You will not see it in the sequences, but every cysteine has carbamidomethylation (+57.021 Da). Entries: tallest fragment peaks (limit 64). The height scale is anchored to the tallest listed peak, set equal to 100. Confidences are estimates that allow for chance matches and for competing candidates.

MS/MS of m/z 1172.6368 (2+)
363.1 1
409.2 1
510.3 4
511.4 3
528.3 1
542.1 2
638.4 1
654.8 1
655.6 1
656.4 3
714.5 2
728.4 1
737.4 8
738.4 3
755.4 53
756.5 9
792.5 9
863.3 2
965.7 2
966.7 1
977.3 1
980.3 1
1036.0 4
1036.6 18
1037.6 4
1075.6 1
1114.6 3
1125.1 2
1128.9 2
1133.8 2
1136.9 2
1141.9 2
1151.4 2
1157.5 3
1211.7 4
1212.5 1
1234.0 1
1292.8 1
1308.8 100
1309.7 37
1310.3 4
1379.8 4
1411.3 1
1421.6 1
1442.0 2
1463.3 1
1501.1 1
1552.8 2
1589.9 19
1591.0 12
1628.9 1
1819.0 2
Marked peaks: 511.4 -> y5 | 792.5 -> y8 | 1114.6 -> y12 | 1211.7 -> y13 | 1308.8 -> y14 | 1379.8 -> y15 | 1589.9 -> y17 | 656.4 -> b6 | 755.4 -> b7 | 1036.6 -> b10 | 1552.8 -> b16 | 409.2 -> b4-H2O | 510.3 -> b5-H2O | 638.4 -> b6-H2O | 737.4 -> b7-H2O | 756.5 -> b7 M+1 | 1037.6 -> b10 M+1 | 1212.5 -> y13 M+1 | 1309.7 -> y14 M+1 | 1591.0 -> y17 M+1
First choice: (+26.02)-EGTLTQVPLAPPPPGAPPSPAPAR
Match confidence: 40%

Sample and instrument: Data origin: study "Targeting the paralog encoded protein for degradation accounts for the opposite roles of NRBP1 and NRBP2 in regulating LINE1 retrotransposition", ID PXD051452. Derived from Homo sapiens. Experimental condition: strain: MCF-7; material: cells; extract: immunoprecipitate, in-gel trypsin digest. Digest: trypsin. Fragment masses are of low resolution, good to about 0.5 m/z.